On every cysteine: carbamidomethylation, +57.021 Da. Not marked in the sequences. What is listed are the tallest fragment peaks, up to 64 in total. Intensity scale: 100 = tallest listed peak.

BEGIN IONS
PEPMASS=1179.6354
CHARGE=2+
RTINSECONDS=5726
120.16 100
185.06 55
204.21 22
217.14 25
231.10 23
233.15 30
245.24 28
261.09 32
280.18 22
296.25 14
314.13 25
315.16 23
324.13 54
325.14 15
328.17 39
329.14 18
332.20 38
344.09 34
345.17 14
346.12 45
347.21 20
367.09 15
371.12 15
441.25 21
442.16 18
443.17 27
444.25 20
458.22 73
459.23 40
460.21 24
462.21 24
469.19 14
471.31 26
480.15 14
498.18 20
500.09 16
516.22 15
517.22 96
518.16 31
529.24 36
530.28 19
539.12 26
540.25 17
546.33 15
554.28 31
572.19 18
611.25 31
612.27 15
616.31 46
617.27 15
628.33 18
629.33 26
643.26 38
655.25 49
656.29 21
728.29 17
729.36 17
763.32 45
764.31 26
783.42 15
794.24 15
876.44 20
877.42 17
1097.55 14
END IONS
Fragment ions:
  120.16 F immonium
  441.25 y(4)-NH3+
  458.22 y(4)+
  498.18 b(5)-H2O+
  516.22 b(5)+
  529.24 y(5)+
  628.33 y(6)+
  629.33 b(6)+
Potential peptides:
1. GIPFTLSTVSVCPIEEVAPTLK (outside chance, 30%)
2. GIPFTLSTVSVCPIEEVAPTIK (outside chance, 30%)
Mass alone cannot separate the I and L versions.

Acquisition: The sample comes from Salmonella phage SPN3US. Recorded for this sample: material: cells; medium: M9CA medium with glucose. Digest: trypsin. Spectra were acquired on Orbitrap Fusion Lumos. The fragment scans are low resolution (about ±0.5 m/z).